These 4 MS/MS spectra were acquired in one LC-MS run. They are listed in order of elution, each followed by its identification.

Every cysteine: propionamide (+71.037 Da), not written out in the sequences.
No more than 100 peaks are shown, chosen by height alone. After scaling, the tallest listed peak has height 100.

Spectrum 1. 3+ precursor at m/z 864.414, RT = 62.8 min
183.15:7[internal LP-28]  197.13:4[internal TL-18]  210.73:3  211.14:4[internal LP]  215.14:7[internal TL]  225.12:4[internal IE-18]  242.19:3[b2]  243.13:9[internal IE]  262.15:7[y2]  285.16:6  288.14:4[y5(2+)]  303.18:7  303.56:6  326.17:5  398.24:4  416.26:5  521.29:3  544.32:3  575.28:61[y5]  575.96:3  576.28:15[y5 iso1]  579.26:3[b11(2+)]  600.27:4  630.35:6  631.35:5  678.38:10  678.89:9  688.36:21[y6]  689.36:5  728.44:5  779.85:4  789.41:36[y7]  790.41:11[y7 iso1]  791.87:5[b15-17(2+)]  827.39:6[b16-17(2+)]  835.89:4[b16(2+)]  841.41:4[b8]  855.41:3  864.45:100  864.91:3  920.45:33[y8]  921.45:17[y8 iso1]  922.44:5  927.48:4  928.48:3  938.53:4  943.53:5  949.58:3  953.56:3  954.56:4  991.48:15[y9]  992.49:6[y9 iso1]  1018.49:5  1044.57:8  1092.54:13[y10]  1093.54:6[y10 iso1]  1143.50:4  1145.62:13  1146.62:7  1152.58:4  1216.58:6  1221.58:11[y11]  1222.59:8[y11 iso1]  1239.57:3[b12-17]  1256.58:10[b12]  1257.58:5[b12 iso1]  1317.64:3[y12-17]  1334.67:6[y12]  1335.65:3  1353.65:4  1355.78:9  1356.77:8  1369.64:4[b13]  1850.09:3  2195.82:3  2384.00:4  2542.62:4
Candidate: IKDDGPSQNDSVIETAMTLPSESR at M+1 (confidence 99%)

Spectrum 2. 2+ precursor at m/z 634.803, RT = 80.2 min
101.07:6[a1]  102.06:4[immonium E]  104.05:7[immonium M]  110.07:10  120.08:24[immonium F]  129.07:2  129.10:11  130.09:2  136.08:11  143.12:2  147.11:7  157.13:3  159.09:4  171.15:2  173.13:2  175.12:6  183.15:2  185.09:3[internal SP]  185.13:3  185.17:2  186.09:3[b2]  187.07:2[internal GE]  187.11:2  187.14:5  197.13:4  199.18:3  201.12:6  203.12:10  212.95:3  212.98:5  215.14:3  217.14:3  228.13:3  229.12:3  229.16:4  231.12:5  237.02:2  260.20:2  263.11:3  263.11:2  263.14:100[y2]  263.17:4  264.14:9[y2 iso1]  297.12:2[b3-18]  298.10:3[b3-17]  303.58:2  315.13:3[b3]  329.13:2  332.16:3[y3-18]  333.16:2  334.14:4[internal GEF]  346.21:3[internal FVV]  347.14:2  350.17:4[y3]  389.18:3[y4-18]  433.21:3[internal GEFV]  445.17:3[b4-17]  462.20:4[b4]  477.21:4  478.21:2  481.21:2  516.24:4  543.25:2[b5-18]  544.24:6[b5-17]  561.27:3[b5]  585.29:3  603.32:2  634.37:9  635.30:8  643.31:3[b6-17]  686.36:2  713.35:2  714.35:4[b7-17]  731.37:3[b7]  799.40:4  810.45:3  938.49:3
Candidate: QGEFVVAMGSPF (confidence 99%)

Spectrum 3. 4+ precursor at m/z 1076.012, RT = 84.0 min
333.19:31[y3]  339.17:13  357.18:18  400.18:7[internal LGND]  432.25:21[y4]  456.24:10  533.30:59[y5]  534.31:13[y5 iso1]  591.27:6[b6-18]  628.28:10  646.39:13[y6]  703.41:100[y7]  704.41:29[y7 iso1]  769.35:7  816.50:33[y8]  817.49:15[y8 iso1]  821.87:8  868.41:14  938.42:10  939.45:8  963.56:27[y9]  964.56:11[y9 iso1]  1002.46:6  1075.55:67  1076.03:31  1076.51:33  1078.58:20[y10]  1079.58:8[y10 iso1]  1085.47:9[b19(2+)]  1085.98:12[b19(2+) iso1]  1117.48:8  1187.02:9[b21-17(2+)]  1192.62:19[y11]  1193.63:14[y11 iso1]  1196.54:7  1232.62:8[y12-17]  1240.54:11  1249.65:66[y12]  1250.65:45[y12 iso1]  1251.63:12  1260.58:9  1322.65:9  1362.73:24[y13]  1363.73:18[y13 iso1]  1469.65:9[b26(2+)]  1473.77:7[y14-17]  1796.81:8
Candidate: TMVGYGPEDDHFVTELTYNYGIGSYQLGNDFLGITVASR at M+1 (confidence 90%)

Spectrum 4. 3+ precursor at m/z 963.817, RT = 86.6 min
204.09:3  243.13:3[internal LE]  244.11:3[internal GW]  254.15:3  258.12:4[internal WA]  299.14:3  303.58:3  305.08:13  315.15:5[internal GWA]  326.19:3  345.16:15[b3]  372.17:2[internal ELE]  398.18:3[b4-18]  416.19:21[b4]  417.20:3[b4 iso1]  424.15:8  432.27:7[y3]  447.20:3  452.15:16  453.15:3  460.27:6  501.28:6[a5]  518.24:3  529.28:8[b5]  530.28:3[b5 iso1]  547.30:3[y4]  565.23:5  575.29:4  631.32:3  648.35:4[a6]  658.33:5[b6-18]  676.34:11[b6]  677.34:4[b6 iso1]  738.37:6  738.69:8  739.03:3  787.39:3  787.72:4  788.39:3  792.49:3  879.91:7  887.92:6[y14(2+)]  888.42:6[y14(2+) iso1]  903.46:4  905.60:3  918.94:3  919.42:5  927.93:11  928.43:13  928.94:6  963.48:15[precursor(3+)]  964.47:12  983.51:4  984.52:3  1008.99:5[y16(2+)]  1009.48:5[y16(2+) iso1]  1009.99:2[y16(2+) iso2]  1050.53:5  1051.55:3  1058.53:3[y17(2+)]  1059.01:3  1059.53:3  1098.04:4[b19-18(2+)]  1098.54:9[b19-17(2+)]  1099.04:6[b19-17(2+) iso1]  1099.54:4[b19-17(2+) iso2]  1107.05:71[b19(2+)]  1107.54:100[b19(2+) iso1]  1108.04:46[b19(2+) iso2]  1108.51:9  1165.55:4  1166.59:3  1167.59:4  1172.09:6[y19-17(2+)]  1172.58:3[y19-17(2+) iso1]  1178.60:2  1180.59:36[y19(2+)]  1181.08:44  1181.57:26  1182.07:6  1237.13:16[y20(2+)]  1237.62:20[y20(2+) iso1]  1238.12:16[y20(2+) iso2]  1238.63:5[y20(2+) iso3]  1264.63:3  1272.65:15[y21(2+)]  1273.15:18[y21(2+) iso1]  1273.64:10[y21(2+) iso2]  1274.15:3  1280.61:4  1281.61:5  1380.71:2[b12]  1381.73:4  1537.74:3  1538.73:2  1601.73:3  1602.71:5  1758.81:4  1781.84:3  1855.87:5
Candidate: TGWALFPVLEHELESQFIDEDTRR at M+1 (confidence 90%)

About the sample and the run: The sample was prepared from Bos taurus. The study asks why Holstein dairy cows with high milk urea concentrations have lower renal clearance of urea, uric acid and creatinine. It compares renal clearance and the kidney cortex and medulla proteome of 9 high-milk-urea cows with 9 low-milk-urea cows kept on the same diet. Kidney cortex and medulla powder was lysed, separated by SDS-PAGE, and each lane cut into 10 slices for in-gel trypsin digestion. Peptides were run on EASY-nLC 1200 C18 nanoLC with a Q Exactive HF Orbitrap; slice data merged per animal. Recorded for this sample: strain: German Holstein; material: kidney cortex and medulla; medium: total mixed ration, 15% crude protein. Proteins were digested with trypsin. Spectra were acquired on Q Exactive HF.